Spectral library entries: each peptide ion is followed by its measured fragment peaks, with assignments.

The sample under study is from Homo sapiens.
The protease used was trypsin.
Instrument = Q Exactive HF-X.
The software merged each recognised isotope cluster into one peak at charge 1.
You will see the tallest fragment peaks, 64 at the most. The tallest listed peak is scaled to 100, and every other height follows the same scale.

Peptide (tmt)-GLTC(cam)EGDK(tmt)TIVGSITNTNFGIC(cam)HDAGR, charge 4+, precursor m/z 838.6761
110.0712 | 12 <imm. H>
120.0807 | 12 <imm. F>
133.0430 | 4 <imm. C(cam)>
136.0757 | 4
175.1190 | 8 <y1>
216.0979 | 12 <int(TN)>
230.1703 | 35 <intact tag>
232.1404 | 5 <y2>
248.1808 | 16
298.0966 | 4 <int(C(cam)H)>
303.1776 | 31 <y3>
345.1968 | 5
376.2757 | 8
400.2758 | 5 <b2>
418.2045 | 12 <y4>
445.2608 | 4
463.3078 | 5
501.3237 | 7 <b3>
555.2634 | 18 <y5>
698.2674 | 4 <y6-NH3>
715.2941 | 35 <y6>
718.3729 | 5
790.3976 | 6 <b5>
813.4134 | 5
828.3790 | 10 <y7>
885.4003 | 38 <y8>
962.4449 | 10 <b7>
1032.4680 | 22 <y9>
1079.5143 | 9
1090.5616 | 4
1113.7041 | 15
1146.5109 | 12 <y10>
1150.5519 | 10
1247.5601 | 8 <y11>
1311.8066 | 4
1319.7021 | 19 <b8>
1361.6003 | 5 <y12>
1392.7556 | 4 <a9>
1402.7401 | 15 <b9-H2O>
1420.7513 | 40 <b9>
1432.7996 | 4
1462.6511 | 5 <y13>
1504.7434 | 4
1505.8430 | 11 <a10>
1515.8236 | 9 <b10-H2O>
1518.8561 | 8
1533.8352 | 44 <b10>
1632.9033 | 36 <b11>
1658.9705 | 4
1676.9858 | 100
1689.9263 | 22 <b12>
1748.9619 | 13 <a13>
1758.9480 | 28 <b13-H2O>
1776.9576 | 43 <b13>
1862.0469 | 10 <a14>
1872.0300 | 8 <b14-H2O>
1890.0437 | 14 <b14>
1947.0791 | 5
1973.0797 | 8 <b15-H2O>
1991.0925 | 13 <b15>
2105.1331 | 9 <b16>
2188.1729 | 4 <b17-H2O>
2206.1807 | 5 <b17>
2320.2241 | 5 <b18>
Est. probability: 0.99